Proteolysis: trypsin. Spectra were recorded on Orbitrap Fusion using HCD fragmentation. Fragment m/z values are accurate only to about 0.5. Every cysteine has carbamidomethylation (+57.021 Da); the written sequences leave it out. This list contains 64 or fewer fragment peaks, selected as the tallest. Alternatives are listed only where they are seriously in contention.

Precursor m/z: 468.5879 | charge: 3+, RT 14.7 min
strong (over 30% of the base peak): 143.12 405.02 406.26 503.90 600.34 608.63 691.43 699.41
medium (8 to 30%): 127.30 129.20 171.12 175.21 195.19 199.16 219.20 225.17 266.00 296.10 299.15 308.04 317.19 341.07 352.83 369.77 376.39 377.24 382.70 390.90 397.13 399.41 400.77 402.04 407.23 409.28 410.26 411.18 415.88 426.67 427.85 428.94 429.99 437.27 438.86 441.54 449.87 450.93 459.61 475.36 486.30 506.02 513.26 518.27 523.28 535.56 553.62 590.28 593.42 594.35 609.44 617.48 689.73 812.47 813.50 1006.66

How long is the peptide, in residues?
13 amino acid residues.

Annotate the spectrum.
175.21: y1
376.39: y3
513.26: y4
600.34: y5
699.41: y6
812.47: y7
475.36: y8^2+
1006.66: y9
503.90: y9^2+
553.62: y10^2+
617.48: y11^2+
171.12: b2
299.15: b3
506.02: b10-H2O^2+
143.12: a2
437.27: b5-H2O or b9-H2O^2+
813.50: y7 isotope

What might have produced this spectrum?
AVQVGHLVSHSNR
Estimated confidence: firm
Could also be: none in contention